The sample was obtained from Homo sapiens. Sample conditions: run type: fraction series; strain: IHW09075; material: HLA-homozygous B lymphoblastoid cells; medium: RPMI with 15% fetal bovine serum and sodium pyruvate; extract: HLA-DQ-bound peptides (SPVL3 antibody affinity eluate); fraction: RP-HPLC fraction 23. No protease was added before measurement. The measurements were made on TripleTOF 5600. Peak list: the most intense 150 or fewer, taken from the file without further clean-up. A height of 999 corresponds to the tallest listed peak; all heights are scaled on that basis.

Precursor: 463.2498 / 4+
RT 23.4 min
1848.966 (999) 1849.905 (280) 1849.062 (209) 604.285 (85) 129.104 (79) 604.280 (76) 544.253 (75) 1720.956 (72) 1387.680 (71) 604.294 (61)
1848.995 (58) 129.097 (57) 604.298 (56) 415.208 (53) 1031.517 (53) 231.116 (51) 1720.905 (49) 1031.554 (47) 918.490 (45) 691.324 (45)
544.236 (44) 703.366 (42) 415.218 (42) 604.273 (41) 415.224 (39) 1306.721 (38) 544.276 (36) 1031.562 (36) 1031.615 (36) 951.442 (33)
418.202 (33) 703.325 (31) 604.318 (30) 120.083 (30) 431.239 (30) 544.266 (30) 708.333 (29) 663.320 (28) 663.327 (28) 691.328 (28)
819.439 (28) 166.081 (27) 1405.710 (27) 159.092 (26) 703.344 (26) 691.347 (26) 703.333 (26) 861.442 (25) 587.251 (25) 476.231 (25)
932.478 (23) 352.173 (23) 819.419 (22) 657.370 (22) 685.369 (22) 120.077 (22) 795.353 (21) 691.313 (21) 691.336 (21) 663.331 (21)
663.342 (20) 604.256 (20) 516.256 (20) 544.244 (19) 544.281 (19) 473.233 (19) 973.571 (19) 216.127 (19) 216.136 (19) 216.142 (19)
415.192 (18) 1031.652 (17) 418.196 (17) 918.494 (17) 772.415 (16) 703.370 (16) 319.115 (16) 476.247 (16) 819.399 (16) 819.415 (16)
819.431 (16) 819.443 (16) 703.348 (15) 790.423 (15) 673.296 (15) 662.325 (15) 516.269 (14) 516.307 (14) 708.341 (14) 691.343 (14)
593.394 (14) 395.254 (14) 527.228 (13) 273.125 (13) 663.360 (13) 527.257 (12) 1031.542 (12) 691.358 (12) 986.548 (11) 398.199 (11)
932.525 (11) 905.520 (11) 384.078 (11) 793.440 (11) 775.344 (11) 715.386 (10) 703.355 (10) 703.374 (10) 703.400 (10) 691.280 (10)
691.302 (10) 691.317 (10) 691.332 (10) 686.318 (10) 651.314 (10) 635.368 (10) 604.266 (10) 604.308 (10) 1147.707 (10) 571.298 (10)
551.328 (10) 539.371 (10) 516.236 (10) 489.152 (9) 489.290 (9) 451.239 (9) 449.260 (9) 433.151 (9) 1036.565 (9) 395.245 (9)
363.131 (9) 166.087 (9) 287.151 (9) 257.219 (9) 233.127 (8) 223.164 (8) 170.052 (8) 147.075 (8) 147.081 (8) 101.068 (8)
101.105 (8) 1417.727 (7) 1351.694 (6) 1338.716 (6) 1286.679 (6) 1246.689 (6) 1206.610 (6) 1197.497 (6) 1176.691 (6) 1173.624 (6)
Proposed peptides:
- (pyro)-QFREFKLSKVWRDQ: 99%
PTMs: cyclisation to pyroglutamate on the N-terminus; Chemical formula: C86H128N24O22; Error: +3.6 ppm; Bond coverage: 9 of 13; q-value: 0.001; Protein: Transferrin receptor protein 1 (TFRC, P02786); Position in protein: 172-185; Taxon: Homo sapiens; Residues whose order the peaks leave open: Q1-R3, S8-K9, R12-D13
Peaks accounted for:
imm Q 101.068
imm K 101.105
imm F 120.083
y1+ 147.075
imm W 159.092
a2+ 231.116
y5++ 352.173
b3+ 415.208
y3+ 418.202
y7-NH3++ 451.239
a4+ 516.256
b4-NH3+ 527.228
b4+ 544.253
y4-NH3+ 587.251
y4+ 604.285
a5+ 663.327
b5-H2O+ 673.296
y5-NH3+ 686.318
b5+ 691.324
y5+ 703.348
b6+ 819.415
y13-NH3++ 861.442
y7+ 918.490
b7+ 932.478
y8+ 1031.562
b10+ 1246.689
y10+ 1306.721
y11-H2O+ 1417.727
y13-H2O+ 1720.905